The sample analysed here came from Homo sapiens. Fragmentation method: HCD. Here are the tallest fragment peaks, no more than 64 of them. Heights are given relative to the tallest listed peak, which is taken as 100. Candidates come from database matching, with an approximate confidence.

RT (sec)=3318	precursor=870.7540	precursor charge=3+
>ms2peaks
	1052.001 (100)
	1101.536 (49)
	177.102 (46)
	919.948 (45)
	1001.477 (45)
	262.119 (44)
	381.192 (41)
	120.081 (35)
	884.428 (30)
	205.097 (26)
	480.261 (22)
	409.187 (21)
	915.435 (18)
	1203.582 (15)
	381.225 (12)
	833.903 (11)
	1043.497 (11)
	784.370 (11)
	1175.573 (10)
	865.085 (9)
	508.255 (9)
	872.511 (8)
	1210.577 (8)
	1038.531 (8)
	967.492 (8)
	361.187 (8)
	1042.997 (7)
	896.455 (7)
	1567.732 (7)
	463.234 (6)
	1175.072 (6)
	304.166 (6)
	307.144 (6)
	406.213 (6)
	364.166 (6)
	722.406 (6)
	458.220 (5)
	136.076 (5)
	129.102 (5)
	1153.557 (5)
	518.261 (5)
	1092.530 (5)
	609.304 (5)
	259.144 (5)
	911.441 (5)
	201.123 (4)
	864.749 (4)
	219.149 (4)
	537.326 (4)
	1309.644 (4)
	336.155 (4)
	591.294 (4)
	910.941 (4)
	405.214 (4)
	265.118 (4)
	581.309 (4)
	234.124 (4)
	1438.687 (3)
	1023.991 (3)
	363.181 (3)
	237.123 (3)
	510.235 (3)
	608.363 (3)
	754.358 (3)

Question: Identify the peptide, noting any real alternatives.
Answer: GFGFVTYATVEEVDAAMN(deam)ARPHKV
Reliability: 0.90
Lower-ranked matches: none

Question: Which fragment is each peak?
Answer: 120.081 (imm F), 136.076 (imm Y), 177.102 (a2), 205.097 (b2), 234.124 (a3), 262.119 (b3), 409.187 (b4), 508.255 (b5), 591.294 (b6-H2O), 609.304 (b6), 754.358 (b7-H2O), 784.370 (y14++), 833.903 (y15++), 864.749 (prec-H2O+++), 865.085 (prec-NH3+++), 884.428 (y16++), 910.941 (y17-H2O++), 911.441 (y17-NH3++), 919.948 (y17++), 1001.477 (y18++), 1042.997 (y19-H2O++), 1043.497 (y19-NH3++), 1052.001 (y19++), 1092.530 (y20-H2O++), 1101.536 (y20++), 1175.072 (y21++), 1175.573 (y21++ 13C), 1203.582 (y22++), 1210.577 (y11), 1309.644 (y12), 1438.687 (y13), 1567.732 (y14)

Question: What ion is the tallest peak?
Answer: It is y19++ at m/z 1052.001: the last 19 residues (TYATVEEVDAAMNARPHKV), charge 2+.

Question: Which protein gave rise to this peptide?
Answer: Heterogeneous nuclear ribonucleoprotein A1 (HNRNPA1, P09651), residues 56 to 79; it is shared, with other genes numbering 1.

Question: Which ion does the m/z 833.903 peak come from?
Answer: The ion y15++ accounts for m/z 833.903: the last 15 residues (VEEVDAAMNARPHKV), charge 2+.